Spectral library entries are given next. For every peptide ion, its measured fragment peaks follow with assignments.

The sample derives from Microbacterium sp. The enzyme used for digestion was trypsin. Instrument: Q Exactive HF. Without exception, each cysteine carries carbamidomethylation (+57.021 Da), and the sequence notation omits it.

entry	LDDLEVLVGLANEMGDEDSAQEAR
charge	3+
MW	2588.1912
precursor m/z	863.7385
Ion m/z|Height %|label
183.1130|7.81|
185.1651|9.89|internal VL-CO
186.0873|13.39|internal AN
201.1248|17.38|a2
213.1597|13.12|internal VL
229.1182|22.57|b2
242.1488|8.31|internal GLA
244.0927|18.68|internal NE
246.1565|38.96|y2
270.1807|10.41|internal LVG
315.1312|17.41|internal ANE
342.2031|13.31|internal LEV
344.1448|34.84|b3
358.1618|14.79|internal DLE
373.2196|9.56|
375.1979|21.47|y3
429.2356|7.78|a4
457.2327|21.42|b4
473.1861|17.87|internal DDLE
485.2362|12.34|
503.2602|15.10|y4
570.3143|9.85|
572.2555|17.08|
574.2963|16.65|y5
586.2750|14.25|b5
658.3849|7.80|
661.3283|45.85|y6
685.3406|27.91|b6
773.4166|8.70|
776.3567|36.62|y7
784.4100|10.00|
798.4261|11.82|b7
905.3933|28.71|y8
954.5125|12.00|b9
1020.4299|20.41|y9
1077.4457|100.00|y10
1208.4875|46.90|y11
1337.5251|12.70|y12
1451.5485|15.33|y13
1452.5714|12.26|
$$$$
ID confidence: confident, 99%

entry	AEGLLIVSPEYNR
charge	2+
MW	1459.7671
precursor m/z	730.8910
Ion m/z|Height %|label
102.0557|3.90|immonium E
110.0713|15.14|
120.0809|3.98|
136.0754|7.04|immonium Y
143.1177|12.44|internal GL-CO
171.1124|12.74|internal GL
173.0922|21.83|a2
175.1188|24.04|y1
185.1277|6.94|
187.0720|8.23|internal EG
199.1802|10.26|internal LL-CO
201.0866|46.19|b2
227.1747|14.81|internal LL
258.1080|91.50|b3
269.1495|6.73|
284.1965|21.02|internal GLL
300.1556|13.71|internal EGL
325.1857|7.58|
326.1724|8.66|
343.1965|46.92|a4
355.2323|3.90|
371.1909|35.50|b4
385.2429|6.96|
395.2286|7.97|
413.2389|4.10|internal EGLL
439.2584|13.00|
452.2247|9.37|y3
456.2796|20.95|a5
484.2755|19.46|b5
569.3610|3.82|
678.3169|27.37|y5
765.3500|51.95|y6
766.3555|52.34|
864.4199|68.12|y7
865.4238|100.00|
977.5057|42.36|y8
978.5072|87.16|
1090.5880|23.08|y9
1091.5891|64.99|
1261.6892|10.78|
$$$$
ID confidence: confident, 99%